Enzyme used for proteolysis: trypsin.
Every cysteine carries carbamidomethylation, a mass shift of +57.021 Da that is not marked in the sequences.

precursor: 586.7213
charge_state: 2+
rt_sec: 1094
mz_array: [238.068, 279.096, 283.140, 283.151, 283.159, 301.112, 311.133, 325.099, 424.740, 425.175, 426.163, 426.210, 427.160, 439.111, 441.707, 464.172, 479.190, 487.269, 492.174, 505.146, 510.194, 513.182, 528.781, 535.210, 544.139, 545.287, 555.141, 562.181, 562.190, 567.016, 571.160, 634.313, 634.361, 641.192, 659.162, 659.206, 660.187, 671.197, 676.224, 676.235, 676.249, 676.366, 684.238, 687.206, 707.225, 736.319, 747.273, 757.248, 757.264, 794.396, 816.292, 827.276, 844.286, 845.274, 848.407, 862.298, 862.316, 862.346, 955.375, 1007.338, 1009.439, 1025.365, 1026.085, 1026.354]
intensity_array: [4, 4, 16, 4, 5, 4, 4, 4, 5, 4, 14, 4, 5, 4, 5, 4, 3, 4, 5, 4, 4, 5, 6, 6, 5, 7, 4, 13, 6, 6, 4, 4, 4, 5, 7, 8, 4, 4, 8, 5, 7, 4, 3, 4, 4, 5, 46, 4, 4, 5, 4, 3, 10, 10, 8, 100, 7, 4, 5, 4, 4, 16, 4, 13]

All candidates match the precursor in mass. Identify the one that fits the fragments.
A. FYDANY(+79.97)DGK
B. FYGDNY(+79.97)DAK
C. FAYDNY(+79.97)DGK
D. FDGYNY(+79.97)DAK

A = FYDANY(+79.97)DGK.

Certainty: secure, 99%
Matched peaks:
m/z 279.096: internal-YD
m/z 283.140: a2
m/z 301.112: internal-DAN
m/z 311.133: b2
m/z 426.163: b3
m/z 479.190: b4-H2O
m/z 513.182: y8++
m/z 544.139: internal-DANY(+79.97)
m/z 562.190: y4
m/z 659.206: y5-NH3
m/z 676.235: y5
m/z 747.273: y6
m/z 844.286: y7-H2O
m/z 845.274: y7-NH3
m/z 862.298: y7
m/z 1007.338: y8-H2O
m/z 1025.365: y8